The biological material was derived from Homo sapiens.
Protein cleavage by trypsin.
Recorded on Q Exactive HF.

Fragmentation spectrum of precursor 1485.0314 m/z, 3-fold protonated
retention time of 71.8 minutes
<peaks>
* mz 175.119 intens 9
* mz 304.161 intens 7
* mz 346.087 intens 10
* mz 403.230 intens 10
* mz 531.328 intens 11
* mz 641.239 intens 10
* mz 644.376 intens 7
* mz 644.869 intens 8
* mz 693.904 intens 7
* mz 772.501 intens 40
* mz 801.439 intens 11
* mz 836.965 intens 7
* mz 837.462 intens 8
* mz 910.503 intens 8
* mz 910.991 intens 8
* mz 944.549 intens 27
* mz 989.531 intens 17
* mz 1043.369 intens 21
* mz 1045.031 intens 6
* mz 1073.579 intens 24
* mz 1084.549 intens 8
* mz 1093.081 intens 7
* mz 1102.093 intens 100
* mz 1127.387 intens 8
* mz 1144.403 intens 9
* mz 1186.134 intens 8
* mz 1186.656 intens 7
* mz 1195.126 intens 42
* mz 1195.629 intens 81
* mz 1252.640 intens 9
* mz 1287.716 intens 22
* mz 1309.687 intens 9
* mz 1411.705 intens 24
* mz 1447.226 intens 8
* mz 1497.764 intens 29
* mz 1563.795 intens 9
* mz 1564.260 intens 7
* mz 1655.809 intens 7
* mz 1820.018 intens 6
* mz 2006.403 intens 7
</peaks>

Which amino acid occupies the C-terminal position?
R, that is, arginine.

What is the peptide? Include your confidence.
(pyro)-QAIDDDC(cam)NQTGQMTAGFLDWPQGTFASQVTLEGDKLKVER, very high

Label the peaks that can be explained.
175.12 [y1], 304.16 [y2], 346.09 [int DDD], 403.23 [y3], 531.33 [y4], 641.24 [b6], 644.38 [y11(2+)], 693.90 [y12(2+)], 772.50 [y6], 801.44 [y14(2+)], 836.97 [y15(2+)], 837.46 [y15(2+)+i], 910.50 [y16(2+)], 944.55 [y8], 989.53 [y18(2+)], 1043.37 [b9], 1045.03 [y19-NH3(2+)], 1073.58 [y9], 1093.08 [y20-H2O(2+)], 1102.09 [y20(2+)], 1127.39 [b10-NH3], 1144.40 [b10], 1186.13 [y21-H2O(2+)], 1186.66 [y10], 1195.13 [y21(2+)], 1195.63 [y21(2+)+i], 1252.64 [y22(2+)], 1287.72 [y11], 1820.02 [y16]

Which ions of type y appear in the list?
y1, y2, y3, y4, y6, y8, y9, y10, y11, y12, y14, y15, y16, y18, y20, y21 and y22.

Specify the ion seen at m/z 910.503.
The peak at m/z 910.503 is assigned to y16(2+), which represents the last 16 residues (FASQVTLEGDKLKVER), charge 2+.